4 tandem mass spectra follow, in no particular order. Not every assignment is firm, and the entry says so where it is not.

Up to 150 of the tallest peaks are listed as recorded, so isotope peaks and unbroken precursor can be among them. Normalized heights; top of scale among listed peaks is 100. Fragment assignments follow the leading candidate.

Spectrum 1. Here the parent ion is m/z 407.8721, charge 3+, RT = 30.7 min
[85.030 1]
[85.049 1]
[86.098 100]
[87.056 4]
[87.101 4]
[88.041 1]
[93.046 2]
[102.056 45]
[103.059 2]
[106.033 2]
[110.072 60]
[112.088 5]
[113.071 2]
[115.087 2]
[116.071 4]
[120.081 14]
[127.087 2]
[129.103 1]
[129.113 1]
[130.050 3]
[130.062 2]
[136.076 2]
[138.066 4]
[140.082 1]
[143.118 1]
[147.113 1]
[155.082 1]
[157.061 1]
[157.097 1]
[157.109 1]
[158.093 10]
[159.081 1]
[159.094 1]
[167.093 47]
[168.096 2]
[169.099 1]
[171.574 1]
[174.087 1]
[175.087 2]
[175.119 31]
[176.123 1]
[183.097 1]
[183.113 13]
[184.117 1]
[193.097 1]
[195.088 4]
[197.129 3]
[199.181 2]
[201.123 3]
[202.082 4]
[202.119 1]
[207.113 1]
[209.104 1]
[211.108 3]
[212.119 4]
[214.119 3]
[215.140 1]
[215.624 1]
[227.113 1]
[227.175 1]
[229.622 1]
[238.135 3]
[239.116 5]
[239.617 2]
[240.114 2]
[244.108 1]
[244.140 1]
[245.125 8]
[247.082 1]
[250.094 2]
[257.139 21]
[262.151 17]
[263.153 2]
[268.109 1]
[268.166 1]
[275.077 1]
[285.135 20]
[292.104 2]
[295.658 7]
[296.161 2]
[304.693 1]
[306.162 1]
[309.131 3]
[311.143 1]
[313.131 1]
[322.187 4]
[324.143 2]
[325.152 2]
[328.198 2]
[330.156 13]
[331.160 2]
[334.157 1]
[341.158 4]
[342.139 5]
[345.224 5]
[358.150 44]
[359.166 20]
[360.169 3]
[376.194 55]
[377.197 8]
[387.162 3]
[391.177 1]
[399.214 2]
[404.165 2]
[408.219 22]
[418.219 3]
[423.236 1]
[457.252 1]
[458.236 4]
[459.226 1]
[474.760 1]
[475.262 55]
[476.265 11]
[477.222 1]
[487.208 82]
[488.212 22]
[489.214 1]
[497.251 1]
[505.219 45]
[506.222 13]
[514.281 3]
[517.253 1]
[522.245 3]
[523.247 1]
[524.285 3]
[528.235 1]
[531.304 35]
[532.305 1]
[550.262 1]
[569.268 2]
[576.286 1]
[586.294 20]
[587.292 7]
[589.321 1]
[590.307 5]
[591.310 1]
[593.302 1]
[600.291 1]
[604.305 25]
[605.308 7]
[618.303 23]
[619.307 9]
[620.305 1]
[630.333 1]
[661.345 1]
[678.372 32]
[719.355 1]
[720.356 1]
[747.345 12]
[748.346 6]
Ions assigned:
| m/z | ion |
|---|---|
| 175.119 | y1 |
| 262.151 | y2 |
| 376.194 | y3 |
| 475.262 | y4 |
| 238.135 | y4^2 |
| 604.305 | y5 |
| 358.150 | b2 |
| 505.219 | b3 |
| 618.303 | b4 |
| 747.345 | b5 |
| 157.109 | y1-H2O |
| 158.093 | y1-NH3 |
| 244.140 | y2-H2O |
| 245.125 | y2-NH3 |
| 359.166 | y3-NH3 |
| 457.252 | y4-H2O |
| 458.236 | y4-NH3 |
| 229.622 | y4-NH3^2 |
| 586.294 | y5-H2O |
| 487.208 | b3-H2O |
| 244.108 | b3-H2O^2 |
| 600.291 | b4-H2O |
| 167.093 | a1 |
| 330.156 | a2 |
| 477.222 | a3 |
| 590.307 | a4 |
| 719.355 | a5 |
| 174.087 | internal NS-CO |
| 202.082 | internal NS |
| 214.119 | internal VN |
| 86.098 | immonium L/I |
| 87.056 | immonium N |
| 102.056 | immonium E |
| 110.072 | immonium H |
| 112.088 | immonium R-NH3 |
| 120.081 | immonium F |
| 129.113 | immonium R |
| 136.076 | immonium Y |
| 87.101 | immonium L/I M+1 |
| 103.059 | immonium E M+1 |
| 159.094 | y1-NH3 M+1 |
| 168.096 | a1 M+1 |
| 169.099 | a1 M+2 |
| 176.123 | y1 M+1 |
| 263.153 | y2 M+1 |
| 331.160 | a2 M+1 |
| 360.169 | y3-NH3 M+1 |
| 377.197 | y3 M+1 |
| 476.265 | y4 M+1 |
| 488.212 | b3-H2O M+1 |
| 489.214 | b3-H2O M+2 |
| 506.222 | b3 M+1 |
| 587.292 | y5-H2O M+1 |
| 591.310 | a4 M+1 |
| 605.308 | y5 M+1 |
| 619.307 | b4 M+1 |
| 620.305 | b4 M+2 |
| 720.356 | a5 M+1 |
| 748.346 | b5 M+1 |
Top hit: H[Carbamidomethyl]YFIEVNSR, 0.65 or [Carbamidomethyl]-HYFIEVNSR, 0.25

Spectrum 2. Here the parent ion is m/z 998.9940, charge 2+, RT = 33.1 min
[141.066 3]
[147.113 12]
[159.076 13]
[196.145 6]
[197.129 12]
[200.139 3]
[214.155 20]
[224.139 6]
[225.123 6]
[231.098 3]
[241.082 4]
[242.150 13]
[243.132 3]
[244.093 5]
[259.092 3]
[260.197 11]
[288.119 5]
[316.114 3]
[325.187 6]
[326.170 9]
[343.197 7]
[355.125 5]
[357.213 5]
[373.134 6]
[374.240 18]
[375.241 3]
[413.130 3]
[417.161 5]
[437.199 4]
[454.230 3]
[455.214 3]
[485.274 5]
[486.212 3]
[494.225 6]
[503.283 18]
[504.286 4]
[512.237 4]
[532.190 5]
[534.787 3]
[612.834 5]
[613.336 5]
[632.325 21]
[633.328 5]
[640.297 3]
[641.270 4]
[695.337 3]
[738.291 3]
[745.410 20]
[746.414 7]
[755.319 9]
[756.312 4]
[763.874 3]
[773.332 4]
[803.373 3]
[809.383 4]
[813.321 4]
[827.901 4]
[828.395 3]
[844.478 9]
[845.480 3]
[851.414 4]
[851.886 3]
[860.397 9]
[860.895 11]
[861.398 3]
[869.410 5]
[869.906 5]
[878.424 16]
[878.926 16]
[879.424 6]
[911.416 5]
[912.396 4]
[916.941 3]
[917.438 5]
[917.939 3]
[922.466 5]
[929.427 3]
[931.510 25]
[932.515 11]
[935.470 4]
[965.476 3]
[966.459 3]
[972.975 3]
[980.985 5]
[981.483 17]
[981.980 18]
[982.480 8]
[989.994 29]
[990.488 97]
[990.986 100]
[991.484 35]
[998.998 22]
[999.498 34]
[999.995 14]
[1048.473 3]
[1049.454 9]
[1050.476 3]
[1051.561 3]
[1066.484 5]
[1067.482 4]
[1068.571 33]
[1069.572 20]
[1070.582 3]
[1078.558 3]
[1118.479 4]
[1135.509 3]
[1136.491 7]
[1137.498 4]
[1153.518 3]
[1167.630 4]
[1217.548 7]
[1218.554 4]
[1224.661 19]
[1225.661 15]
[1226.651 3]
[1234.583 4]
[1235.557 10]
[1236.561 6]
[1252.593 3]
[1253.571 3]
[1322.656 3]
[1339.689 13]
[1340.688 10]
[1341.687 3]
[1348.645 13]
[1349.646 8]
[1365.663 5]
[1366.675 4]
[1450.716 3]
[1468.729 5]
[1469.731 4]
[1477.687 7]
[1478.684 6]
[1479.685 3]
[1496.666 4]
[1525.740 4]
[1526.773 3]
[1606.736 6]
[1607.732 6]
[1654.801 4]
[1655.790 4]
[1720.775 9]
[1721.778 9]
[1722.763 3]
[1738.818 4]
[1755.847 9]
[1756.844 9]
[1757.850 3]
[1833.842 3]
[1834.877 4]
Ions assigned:
| m/z | ion |
|---|---|
| 147.113 | y1 |
| 260.197 | y2 |
| 374.240 | y3 |
| 503.283 | y4 |
| 632.325 | y5 |
| 745.410 | y6 |
| 844.478 | y7 |
| 931.510 | y8 |
| 1068.571 | y9 |
| 534.787 | y9^2 |
| 1167.630 | y10 |
| 1224.661 | y11 |
| 612.834 | y11^2 |
| 1339.689 | y12 |
| 1468.729 | y13 |
| 1654.801 | y14 |
| 827.901 | y14^2 |
| 1755.847 | y15 |
| 878.424 | y15^2 |
| 242.150 | b2 |
| 343.197 | b3 |
| 773.332 | b6 |
| 929.427 | b8 |
| 1066.484 | b9 |
| 1153.518 | b10 |
| 1252.593 | b11 |
| 1365.663 | b12 |
| 869.410 | b15^2 |
| 357.213 | y3-NH3 |
| 485.274 | y4-H2O |
| 1322.656 | y12-NH3 |
| 1450.716 | y13-H2O |
| 1738.818 | y15-NH3 |
| 224.139 | b2-H2O |
| 225.123 | b2-NH3 |
| 325.187 | b3-H2O |
| 326.170 | b3-NH3 |
| 512.237 | b4-NH3 |
| 640.297 | b5-H2O |
| 755.319 | b6-H2O |
| 756.312 | b6-NH3 |
| 813.321 | b7-NH3 |
| 911.416 | b8-H2O |
| 912.396 | b8-NH3 |
| 1048.473 | b9-H2O |
| 1049.454 | b9-NH3 |
| 1135.509 | b10-H2O |
| 1136.491 | b10-NH3 |
| 1234.583 | b11-H2O |
| 1235.557 | b11-NH3 |
| 1348.645 | b12-NH3 |
| 1477.687 | b13-NH3 |
| 1606.736 | b14-NH3 |
| 803.373 | b14-H2O^2 |
| 1720.775 | b15-NH3 |
| 860.397 | b15-H2O^2 |
| 860.895 | b15-NH3^2 |
| 1833.842 | b16-NH3 |
| 916.941 | b16-H2O^2 |
| 917.438 | b16-NH3^2 |
| 214.155 | a2 |
| 989.994 | parent-H2O^2 |
| 990.488 | parent-NH3^2 |
| 998.998 | parent^2 |
| 231.098 | internal EE-CO |
| 241.082 | internal EE-H2O |
| 243.132 | internal IE |
| 244.093 | internal EN |
| 259.092 | internal EE |
| 288.119 | internal TE[Carbamidomethyl] |
| 316.114 | internal E[Carbamidomethyl]E |
| 355.125 | internal EEN-H2O |
| 373.134 | internal EEN |
| 417.161 | internal TE[Carbamidomethyl]E |
| 532.190 | internal TE[Carbamidomethyl]ED |
| 375.241 | y3 M+1 |
| 504.286 | y4 M+1 |
| 613.336 | y11^2 M+1 |
| 633.328 | y5 M+1 |
| 746.414 | y6 M+1 |
| 828.395 | y14^2 M+1 |
| 845.480 | y7 M+1 |
| 861.398 | b15-NH3^2 M+1 |
| 869.906 | b15^2 M+1 |
| 878.926 | y15^2 M+1 |
| 879.424 | y15^2 M+2 |
| 917.939 | b16-NH3^2 M+1 |
| 932.515 | y8 M+1 |
| 990.986 | parent-NH3^2 M+1 |
| 991.484 | parent-NH3^2 M+2 |
| 999.498 | parent^2 M+1 |
| 999.995 | parent^2 M+2 |
| 1067.482 | b9 M+1 |
| 1069.572 | y9 M+1 |
| 1070.582 | y9 M+2 |
| 1137.498 | b10-NH3 M+1 |
| 1225.661 | y11 M+1 |
| 1236.561 | b11-NH3 M+1 |
| 1340.688 | y12 M+1 |
| 1341.687 | y12 M+2 |
| 1349.646 | b12-NH3 M+1 |
| 1366.675 | b12 M+1 |
| 1469.731 | y13 M+1 |
| 1478.684 | b13-NH3 M+1 |
| 1479.685 | b13-NH3 M+2 |
| 1607.732 | b14-NH3 M+1 |
| 1655.790 | y14 M+1 |
| 1721.778 | b15-NH3 M+1 |
| 1756.844 | y15 M+1 |
| 1757.850 | y15 M+2 |
Top hit: QLTE[Carbamidomethyl]EDGVHSVIEENIK, 0.75

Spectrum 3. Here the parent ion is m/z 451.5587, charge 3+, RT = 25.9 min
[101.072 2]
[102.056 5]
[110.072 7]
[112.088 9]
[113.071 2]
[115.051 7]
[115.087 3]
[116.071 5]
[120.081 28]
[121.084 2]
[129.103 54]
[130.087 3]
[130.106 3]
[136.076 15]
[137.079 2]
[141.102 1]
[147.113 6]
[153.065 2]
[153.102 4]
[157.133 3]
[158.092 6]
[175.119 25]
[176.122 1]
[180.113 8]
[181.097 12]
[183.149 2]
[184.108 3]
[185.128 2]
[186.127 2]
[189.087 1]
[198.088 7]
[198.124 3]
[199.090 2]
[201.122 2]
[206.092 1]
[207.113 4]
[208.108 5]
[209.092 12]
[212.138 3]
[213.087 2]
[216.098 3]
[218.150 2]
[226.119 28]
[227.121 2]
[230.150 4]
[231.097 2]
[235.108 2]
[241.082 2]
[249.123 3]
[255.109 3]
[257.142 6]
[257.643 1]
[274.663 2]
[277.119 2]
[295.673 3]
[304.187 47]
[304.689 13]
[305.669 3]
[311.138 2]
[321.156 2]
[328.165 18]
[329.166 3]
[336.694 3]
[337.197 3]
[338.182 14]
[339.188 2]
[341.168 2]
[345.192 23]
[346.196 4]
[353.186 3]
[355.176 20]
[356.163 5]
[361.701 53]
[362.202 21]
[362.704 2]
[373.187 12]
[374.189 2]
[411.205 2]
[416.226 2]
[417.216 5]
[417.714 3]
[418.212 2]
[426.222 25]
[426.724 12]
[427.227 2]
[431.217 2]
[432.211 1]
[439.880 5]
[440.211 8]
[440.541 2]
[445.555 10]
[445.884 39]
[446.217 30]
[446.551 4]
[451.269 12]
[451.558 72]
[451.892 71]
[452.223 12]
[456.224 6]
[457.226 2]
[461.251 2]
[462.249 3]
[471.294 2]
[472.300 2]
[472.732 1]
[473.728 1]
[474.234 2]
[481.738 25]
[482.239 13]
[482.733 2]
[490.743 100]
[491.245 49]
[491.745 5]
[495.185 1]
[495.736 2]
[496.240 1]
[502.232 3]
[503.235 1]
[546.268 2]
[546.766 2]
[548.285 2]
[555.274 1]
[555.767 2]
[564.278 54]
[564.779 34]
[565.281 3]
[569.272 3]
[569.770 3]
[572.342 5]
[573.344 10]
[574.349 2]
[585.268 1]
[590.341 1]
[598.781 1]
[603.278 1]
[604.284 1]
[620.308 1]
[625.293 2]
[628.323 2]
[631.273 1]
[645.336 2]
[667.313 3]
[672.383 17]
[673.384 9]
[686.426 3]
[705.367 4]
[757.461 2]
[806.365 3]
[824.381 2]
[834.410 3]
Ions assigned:
| m/z | ion |
|---|---|
| 175.119 | y1 |
| 338.182 | y2 |
| 304.187 | y4^2 |
| 361.701 | y5^2 |
| 426.222 | y6^2 |
| 490.743 | y7^2 |
| 564.278 | y8^2 |
| 628.323 | y9^2 |
| 226.119 | b2 |
| 373.187 | b3 |
| 502.232 | b4 |
| 631.273 | b5 |
| 158.092 | y1-NH3 |
| 321.156 | y2-NH3 |
| 590.341 | y4-NH3 |
| 295.673 | y4-NH3^2 |
| 705.367 | y5-NH3 |
| 353.186 | y5-NH3^2 |
| 834.410 | y6-NH3 |
| 417.216 | y6-H2O^2 |
| 481.738 | y7-H2O^2 |
| 555.274 | y8-H2O^2 |
| 555.767 | y8-NH3^2 |
| 208.108 | b2-H2O |
| 209.092 | b2-NH3 |
| 355.176 | b3-H2O |
| 356.163 | b3-NH3 |
| 198.124 | a2 |
| 345.192 | a3 |
| 474.234 | a4 |
| 603.278 | a5 |
| 445.555 | parent-H2O^3 |
| 445.884 | parent-NH3^3 |
| 451.558 | parent^3 |
| 249.123 | internal FE-CO |
| 277.119 | internal FE |
| 548.285 | internal DRIY |
| 102.056 | immonium E |
| 112.088 | immonium R-NH3 |
| 120.081 | immonium F |
| 136.076 | immonium Y |
| 121.084 | immonium F M+1 |
| 137.079 | immonium Y M+1 |
| 176.122 | y1 M+1 |
| 227.121 | b2 M+1 |
| 304.689 | y4^2 M+1 |
| 339.188 | y2 M+1 |
| 346.196 | a3 M+1 |
| 362.202 | y5^2 M+1 |
| 362.704 | y5^2 M+2 |
| 374.189 | b3 M+1 |
| 417.714 | y6-H2O^2 M+1 |
| 418.212 | y6-H2O^2 M+2 |
| 426.724 | y6^2 M+1 |
| 427.227 | y6^2 M+2 |
| 446.217 | parent-NH3^3 M+1 |
| 446.551 | parent-NH3^3 M+2 |
| 451.892 | parent^3 M+1 |
| 452.223 | parent^3 M+2 |
| 482.239 | y7-H2O^2 M+1 |
| 491.245 | y7^2 M+1 |
| 491.745 | y7^2 M+2 |
| 503.235 | b4 M+1 |
| 564.779 | y8^2 M+1 |
| 565.281 | y8^2 M+2 |
Top hit: D[Dehydrated]KFEEDRIYR, 0.90

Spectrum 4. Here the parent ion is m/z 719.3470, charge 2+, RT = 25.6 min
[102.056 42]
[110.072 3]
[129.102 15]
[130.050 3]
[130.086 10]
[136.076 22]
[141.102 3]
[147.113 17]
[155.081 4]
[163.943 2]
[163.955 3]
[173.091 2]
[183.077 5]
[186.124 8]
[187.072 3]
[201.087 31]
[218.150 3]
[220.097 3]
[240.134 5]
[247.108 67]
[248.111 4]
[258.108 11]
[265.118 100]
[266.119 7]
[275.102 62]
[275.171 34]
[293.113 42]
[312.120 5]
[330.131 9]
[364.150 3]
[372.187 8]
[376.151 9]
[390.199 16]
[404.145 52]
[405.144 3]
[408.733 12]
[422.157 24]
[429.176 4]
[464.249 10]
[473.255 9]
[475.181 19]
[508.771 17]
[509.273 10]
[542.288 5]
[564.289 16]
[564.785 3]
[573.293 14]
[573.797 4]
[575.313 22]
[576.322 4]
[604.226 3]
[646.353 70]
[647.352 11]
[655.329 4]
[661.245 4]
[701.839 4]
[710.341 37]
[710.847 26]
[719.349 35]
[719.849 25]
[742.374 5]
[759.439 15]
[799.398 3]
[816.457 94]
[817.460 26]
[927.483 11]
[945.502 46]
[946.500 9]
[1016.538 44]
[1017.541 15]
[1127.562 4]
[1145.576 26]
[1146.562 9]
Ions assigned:
| m/z | ion |
|---|---|
| 147.113 | y1 |
| 218.150 | y2 |
| 275.171 | y3 |
| 390.199 | y4 |
| 575.313 | y5 |
| 646.353 | y6 |
| 759.439 | y7 |
| 816.457 | y8 |
| 408.733 | y8^2 |
| 945.502 | y9 |
| 473.255 | y9^2 |
| 1016.538 | y10 |
| 508.771 | y10^2 |
| 1145.576 | y11 |
| 573.293 | y11^2 |
| 293.113 | b2 |
| 422.157 | b3 |
| 129.102 | y1-H2O |
| 130.086 | y1-NH3 |
| 372.187 | y4-H2O |
| 927.483 | y9-H2O |
| 464.249 | y9-H2O^2 |
| 1127.562 | y11-H2O |
| 564.289 | y11-H2O^2 |
| 275.102 | b2-H2O |
| 404.145 | b3-H2O |
| 475.181 | b4-H2O |
| 604.226 | b5-H2O |
| 661.245 | b6-H2O |
| 102.056 | a1 |
| 265.118 | a2 |
| 710.341 | parent-H2O^2 |
| 719.349 | parent^2 |
| 173.091 | internal EA-CO |
| 183.077 | internal EA-H2O |
| 187.072 | internal EG |
| 201.087 | internal EA |
| 258.108 | internal AEG |
| 312.120 | internal EAE-H2O |
| 330.131 | internal EAE |
| 364.150 | internal YEA |
| 136.076 | immonium Y |
| 266.119 | a2 M+1 |
| 509.273 | y10^2 M+1 |
| 573.797 | y11^2 M+1 |
| 576.322 | y5 M+1 |
| 647.352 | y6 M+1 |
| 710.847 | parent-H2O^2 M+1 |
| 719.849 | parent^2 M+1 |
| 817.460 | y8 M+1 |
| 946.500 | y9 M+1 |
| 1017.541 | y10 M+1 |
Top hit: EYEAEGIAK[Carbamidomethyl]DGAK, 0.75

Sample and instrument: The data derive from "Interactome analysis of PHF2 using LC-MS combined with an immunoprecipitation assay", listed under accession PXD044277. The sample was obtained from Homo sapiens. Experimental condition: strain: HepG2; material: cells; genotype: overexpression of Flag/SBP-tagged PHF2; extract: streptavidin affinity pull-down; treatment: bait: Flag/SBP-PHF2. The enzyme used for digestion was trypsin. Acquired on Q Exactive with HCD.